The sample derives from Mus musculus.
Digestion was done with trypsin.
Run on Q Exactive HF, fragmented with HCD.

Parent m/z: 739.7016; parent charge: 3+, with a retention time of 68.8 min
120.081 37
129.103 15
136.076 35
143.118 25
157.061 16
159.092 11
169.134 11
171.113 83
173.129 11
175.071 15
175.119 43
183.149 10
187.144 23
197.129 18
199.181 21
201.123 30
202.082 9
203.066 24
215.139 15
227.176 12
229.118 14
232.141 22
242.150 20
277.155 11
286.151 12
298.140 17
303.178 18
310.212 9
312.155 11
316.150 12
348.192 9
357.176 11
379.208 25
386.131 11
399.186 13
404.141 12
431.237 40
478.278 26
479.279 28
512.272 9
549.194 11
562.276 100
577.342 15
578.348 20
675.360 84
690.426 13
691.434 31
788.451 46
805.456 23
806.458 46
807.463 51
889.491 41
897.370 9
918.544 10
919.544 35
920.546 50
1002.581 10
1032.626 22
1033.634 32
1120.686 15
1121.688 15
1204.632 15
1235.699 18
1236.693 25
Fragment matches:
y1 175.119
y2 303.178
y3 431.237
y4 562.276
y5 675.360
y6 788.451
y7 889.491
y8 1002.581
y10 1204.632
b2 203.066
b4 404.141
y2-NH3 286.151
b4-H2O 386.131
b5-H2O 549.194
b8-NH3 897.370
a2 175.071
int. SDL-H2O 298.140
int. SDL 316.150
int. YLA 348.192
Imm-Y 136.076
Peptide matches: {"SDNSYYLAVSDLTLLMQQR": "99%"}
PTMs: none
Formula: C96H153N25O33S
Bond coverage: 11 of 18
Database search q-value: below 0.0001
Source protein: Cytochrome P450 4B1 (Cyp4b1, Q64462)
Location: 207-225
Taxon: Mus musculus
Observed mass: 2216.083 Da
Specificity: one end was not made by the enzyme
Stretches of unproven order: S1-D2, N3-S4, Y5-V9, S10-D11